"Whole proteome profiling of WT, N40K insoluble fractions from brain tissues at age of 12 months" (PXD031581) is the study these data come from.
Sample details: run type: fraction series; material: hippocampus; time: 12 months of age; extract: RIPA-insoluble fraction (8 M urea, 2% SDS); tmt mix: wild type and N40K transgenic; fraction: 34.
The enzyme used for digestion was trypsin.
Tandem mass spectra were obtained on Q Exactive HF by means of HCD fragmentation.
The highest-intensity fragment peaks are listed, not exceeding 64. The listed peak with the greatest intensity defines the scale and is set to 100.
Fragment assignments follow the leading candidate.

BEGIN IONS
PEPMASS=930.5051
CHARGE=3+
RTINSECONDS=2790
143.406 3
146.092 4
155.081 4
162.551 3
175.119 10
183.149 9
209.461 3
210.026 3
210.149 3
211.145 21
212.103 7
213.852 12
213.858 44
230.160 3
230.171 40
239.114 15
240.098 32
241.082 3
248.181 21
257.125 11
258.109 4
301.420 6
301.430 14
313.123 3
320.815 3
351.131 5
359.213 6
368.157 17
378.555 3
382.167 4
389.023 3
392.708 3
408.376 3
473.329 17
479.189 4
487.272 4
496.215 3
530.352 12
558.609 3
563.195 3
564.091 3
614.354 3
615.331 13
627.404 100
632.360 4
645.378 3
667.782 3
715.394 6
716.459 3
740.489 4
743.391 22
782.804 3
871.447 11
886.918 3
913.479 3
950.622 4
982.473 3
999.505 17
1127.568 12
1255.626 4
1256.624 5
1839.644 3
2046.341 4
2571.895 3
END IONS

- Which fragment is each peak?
  473.329 is y(2) +PK[TMT6plex], 530.352 is y(3) +G, 627.404 is y(4) +P, 740.489 is y(5) +I, 950.622 is y(7) +PL, 359.213 is b(1) +[TMT6plex]-E, 487.272 is b(2) +Q, 615.331 is b(3) +Q, 743.391 is b(4) +Q, 871.447 is b(5) +Q, 999.505 is b(6) +Q, 1127.568 is b(7) +Q, 1255.626 is b(8) +Q, 982.473 is b(6)-NH3, 715.394 is a(4), 230.171 is intact tag, 1256.624 is b(8) iso1

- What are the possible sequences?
  [TMT6plex]-EQQQQQQQQQQEAPLIPGPK[TMT6plex], 99%

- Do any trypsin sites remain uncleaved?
  Zero.